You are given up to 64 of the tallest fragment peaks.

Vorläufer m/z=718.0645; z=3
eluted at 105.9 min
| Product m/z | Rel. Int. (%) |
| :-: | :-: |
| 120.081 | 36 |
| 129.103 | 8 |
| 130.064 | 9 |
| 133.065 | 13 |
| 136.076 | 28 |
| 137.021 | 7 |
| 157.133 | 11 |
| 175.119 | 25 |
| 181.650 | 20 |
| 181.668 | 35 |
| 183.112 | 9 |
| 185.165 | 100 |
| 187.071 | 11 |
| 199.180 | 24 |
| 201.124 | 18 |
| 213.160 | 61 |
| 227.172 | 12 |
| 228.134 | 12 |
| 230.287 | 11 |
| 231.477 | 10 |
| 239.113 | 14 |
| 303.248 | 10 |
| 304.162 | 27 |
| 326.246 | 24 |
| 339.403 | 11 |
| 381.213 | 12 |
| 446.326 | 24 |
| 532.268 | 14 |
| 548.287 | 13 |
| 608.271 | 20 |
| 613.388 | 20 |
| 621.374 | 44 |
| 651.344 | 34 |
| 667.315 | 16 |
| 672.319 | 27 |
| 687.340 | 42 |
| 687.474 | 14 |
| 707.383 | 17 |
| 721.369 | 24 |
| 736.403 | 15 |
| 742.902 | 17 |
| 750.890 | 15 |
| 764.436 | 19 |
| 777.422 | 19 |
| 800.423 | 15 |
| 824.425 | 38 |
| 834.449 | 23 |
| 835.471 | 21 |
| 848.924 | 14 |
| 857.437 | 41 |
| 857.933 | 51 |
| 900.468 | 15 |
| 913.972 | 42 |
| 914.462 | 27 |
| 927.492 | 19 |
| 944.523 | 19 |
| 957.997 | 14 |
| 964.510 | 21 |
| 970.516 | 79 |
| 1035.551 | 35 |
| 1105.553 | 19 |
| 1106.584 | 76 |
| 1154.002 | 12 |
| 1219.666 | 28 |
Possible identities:
#1 IVLINDAGHIAAEVDGIYLR: secure
Modifications: none; Calculated monoisotopic mass: 2151.1688 Da; Explained intensity: 50%; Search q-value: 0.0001; Protein match: Phenolphthiocerol/phthiocerol polyketide synthase subunit D (ppsD, P9WQE3); Location: 1171-1190; Order taken from the database: I1-V2, G8-H9, G16-L19
Ions assigned: {"175.119": "y1", "621.374": "y5", "736.403": "y6", "835.471": "y7", "964.510": "y8", "1035.551": "y9", "1106.584": "y10", "1219.666": "y11", "707.383": "y13++", "742.902": "y14++", "800.423": "y15++", "857.437": "y16++", "913.972": "y17++", "970.516": "y18++", "213.160": "b2", "326.246": "b3", "848.924": "y16-NH3++", "185.165": "a2", "187.071": "DA internal", "228.134": "IN internal", "136.076": "imm. Y", "857.933": "y16++ isotope"}

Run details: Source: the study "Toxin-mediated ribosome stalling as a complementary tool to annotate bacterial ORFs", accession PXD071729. Sample species: Mycobacterium tuberculosis H37Rv. The proteins underwent trypsin digestion. MS/MS acquired on Orbitrap Eclipse.